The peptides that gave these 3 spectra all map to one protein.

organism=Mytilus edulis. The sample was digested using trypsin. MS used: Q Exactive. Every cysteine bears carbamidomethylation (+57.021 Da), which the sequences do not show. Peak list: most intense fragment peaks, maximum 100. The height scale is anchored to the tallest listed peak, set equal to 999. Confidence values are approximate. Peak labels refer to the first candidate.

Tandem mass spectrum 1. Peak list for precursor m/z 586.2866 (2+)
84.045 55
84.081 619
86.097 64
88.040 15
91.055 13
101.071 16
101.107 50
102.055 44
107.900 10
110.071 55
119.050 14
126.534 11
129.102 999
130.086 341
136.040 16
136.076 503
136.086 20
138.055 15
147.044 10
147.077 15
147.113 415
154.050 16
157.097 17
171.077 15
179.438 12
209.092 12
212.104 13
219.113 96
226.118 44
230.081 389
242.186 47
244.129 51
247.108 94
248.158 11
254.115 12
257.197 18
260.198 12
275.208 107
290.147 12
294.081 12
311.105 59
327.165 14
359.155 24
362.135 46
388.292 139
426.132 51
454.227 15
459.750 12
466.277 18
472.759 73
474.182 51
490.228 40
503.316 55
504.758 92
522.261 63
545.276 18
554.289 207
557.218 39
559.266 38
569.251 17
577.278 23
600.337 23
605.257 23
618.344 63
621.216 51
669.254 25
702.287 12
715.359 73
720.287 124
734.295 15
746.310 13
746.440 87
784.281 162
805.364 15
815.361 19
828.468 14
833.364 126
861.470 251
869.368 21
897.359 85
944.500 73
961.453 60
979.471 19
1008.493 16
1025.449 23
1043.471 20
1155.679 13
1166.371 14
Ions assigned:
mz,ion
147.113,y1 +K
275.208,y2 +K
388.292,y3 +L
503.316,y4 +D
618.344,y5 +D
746.440,y6 +K
861.470,y7 +D
1008.493,y8 +M[+15.9949]
504.758,y8^2
311.105,b2 +YM[+15.9949]
426.132,b3 +D
669.254,b5 +KD
784.281,b6 +D
897.359,b7 +L
1025.449,b8 +K
129.102,y1-H2O
130.086,y1-NH3
257.197,y2-H2O
600.337,y5-H2O
944.500,y8-CH4SO
247.108,b2-CH4SO
362.135,b3-CH4SO
490.228,b4-CH4SO
605.257,b5-CH4SO
720.287,b6-CH4SO
833.364,b7-CH4SO
869.368,a7
554.289,prec-CH4SO^2
577.278,prec-H2O^2
359.155,DKD internal
474.182,DKDD internal
84.081,imm. K-NH3
86.097,imm. L/I
88.040,imm. D
101.107,imm. K
136.076,imm. Y
Proposed sequence: YM[+15.9949]DKDDLKK
Assignment confidence: 99%

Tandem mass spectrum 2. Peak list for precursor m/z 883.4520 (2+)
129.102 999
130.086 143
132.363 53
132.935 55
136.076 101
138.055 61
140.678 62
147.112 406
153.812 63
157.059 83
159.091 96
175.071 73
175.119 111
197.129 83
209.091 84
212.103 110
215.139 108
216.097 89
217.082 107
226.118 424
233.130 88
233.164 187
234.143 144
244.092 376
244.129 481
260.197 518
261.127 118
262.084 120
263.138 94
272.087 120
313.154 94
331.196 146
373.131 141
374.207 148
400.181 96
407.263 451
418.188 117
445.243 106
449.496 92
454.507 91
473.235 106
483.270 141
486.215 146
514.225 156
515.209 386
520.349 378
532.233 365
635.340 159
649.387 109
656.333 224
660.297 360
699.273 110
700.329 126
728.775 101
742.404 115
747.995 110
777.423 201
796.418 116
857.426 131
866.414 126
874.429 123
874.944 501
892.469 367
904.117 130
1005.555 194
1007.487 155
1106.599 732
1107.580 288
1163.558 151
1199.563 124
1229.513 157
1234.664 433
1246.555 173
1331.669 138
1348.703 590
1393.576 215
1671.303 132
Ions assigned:
mz,ion
147.112,y1 +K
260.197,y2 +L
407.263,y3 +F
520.349,y4 +L
649.387,y5 +E
892.469,y7 +NE
1005.555,y8 +L
1106.599,y9 +T
1234.664,y10 +Q
1348.703,y11 +N
796.418,y13^2 +DK
175.071,b2 +SS
418.188,b4 +DK
532.233,b5 +N
660.297,b6 +Q
874.429,b8 +TL
1246.555,b11 +NEE
129.102,y1-H2O
130.086,y1-NH3
1331.669,y11-NH3
157.059,b2-H2O
272.087,b3-H2O
400.181,b4-H2O
514.225,b5-H2O
515.209,b5-NH3
1229.513,b11-NH3
874.944,prec-NH3^2
197.129,TL-H2O internal
215.139,TL internal
216.097,NE-CO internal
244.092,NE internal
244.129,DK internal
373.131,NEE internal
486.215,LNEE internal
Proposed sequence: SSDKNQTLNEELFLK
Assignment confidence: 99%

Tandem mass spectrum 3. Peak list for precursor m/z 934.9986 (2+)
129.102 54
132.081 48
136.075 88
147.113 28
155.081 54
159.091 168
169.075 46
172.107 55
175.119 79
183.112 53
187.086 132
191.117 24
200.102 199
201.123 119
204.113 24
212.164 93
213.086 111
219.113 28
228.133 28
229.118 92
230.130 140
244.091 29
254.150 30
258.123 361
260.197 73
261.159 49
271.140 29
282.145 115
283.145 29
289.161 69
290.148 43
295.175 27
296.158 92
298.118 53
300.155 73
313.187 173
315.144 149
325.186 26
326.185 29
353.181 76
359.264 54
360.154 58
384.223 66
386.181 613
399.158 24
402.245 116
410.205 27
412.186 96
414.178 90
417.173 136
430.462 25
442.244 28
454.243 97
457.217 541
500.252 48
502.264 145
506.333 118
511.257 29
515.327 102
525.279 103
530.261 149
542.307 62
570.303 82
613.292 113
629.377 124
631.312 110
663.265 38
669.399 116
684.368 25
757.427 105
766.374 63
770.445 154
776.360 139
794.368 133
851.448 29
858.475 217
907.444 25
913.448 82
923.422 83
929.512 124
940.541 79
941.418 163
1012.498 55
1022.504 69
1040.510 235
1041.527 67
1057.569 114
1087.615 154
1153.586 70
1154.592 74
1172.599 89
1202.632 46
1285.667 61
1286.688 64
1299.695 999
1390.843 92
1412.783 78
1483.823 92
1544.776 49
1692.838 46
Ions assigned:
mz,ion
147.113,y1 +K
260.197,y2 +I
359.264,y3 +V
506.333,y4 +F
669.399,y5 +Y
770.445,y6 +T
940.541,y8 +GI
1087.615,y9 +F
1202.632,y10 +D
1299.695,y11 +P
1412.783,y12 +L
1483.823,y13 +A
258.123,b2 +AW
386.181,b3 +Q
457.217,b4 +A
570.303,b5 +L
129.102,y1-H2O
230.130,a2
542.307,a5
313.187,QAL internal
360.154,PDF internal
410.205,YFV internal
412.186,TYF internal
417.173,PDFG internal
511.257,TYFV internal
530.261,PDFGI internal
631.312,PDFGIT internal
136.075,imm. Y
159.091,imm. W
Proposed sequence: AWQALPDFGITYFVIK
Assignment confidence: 99%

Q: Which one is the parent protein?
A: FERMT2 (MEDL_4522, A0A8S3PYD6).

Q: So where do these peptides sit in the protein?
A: YMDKDDLKK (132-140), AWQALPDFGITYFVIK (554-569), SSDKNQTLNEELFLK (652-666).

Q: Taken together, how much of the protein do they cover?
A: Coverage = 40/672 residues = 6%.